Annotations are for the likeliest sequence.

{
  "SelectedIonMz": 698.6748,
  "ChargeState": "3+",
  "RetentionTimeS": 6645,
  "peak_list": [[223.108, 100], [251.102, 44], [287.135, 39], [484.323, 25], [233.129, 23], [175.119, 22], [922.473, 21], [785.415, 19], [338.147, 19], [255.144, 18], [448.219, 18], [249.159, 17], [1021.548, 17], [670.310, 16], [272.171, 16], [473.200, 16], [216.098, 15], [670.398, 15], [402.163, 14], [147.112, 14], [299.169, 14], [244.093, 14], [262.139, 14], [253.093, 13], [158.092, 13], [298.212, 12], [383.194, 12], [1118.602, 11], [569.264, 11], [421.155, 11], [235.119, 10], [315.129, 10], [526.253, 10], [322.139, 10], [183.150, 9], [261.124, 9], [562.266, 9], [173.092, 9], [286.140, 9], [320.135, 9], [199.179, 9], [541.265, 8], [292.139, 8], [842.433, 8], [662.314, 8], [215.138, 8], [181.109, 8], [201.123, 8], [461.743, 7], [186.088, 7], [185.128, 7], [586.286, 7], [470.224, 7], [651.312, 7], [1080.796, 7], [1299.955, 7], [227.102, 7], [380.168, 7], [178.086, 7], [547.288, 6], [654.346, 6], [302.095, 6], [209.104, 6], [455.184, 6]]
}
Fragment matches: y1 (175.12); y2 (272.17); y4 (484.32); y6 (670.40); y7 (785.42); y8 (922.47); y8++ (461.74); y9 (1021.55); b3 (338.15); y1-NH3 (158.09); y2-NH3 (255.14); b3-H2O (320.14); a2 (173.09); PYC[Carbamidomethyl] internal (421.16)
Call: EAHPYC[Carbamidomethyl]TTIVHDADLVPR [high]
Mods: carbamidomethylation on C6
Calculated monoisotopic mass: 2093.0000 Da
Precursor mass error: +1.2 ppm
Intensity explained: 25%
Bonds covered: 8 of 17
Source protein: Fungal lipase-type domain-containing protein (CHLRE_09g390615v5, A0A2K3DE56)
Neutral mass: 2093.003 Da

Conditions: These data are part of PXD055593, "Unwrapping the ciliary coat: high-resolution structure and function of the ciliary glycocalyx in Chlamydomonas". Sample source (organism): Chlamydomonas reinhardtii. Isolated cilia lysed in Tris/SDS buffer with sonication, 60 µg protein digested with trypsin and desalted; nano-LC on a 50 cm C18 column, Q Exactive HF, in-source collision-induced dissociation MS/MS for N-glycopeptide identification. Sample conditions: strain: M32; genotype: wild type; material: isolated cilia. The protein sample was treated with trypsin for digestion. Note that the data were acquired on Q Exactive HF with HCD fragmentation.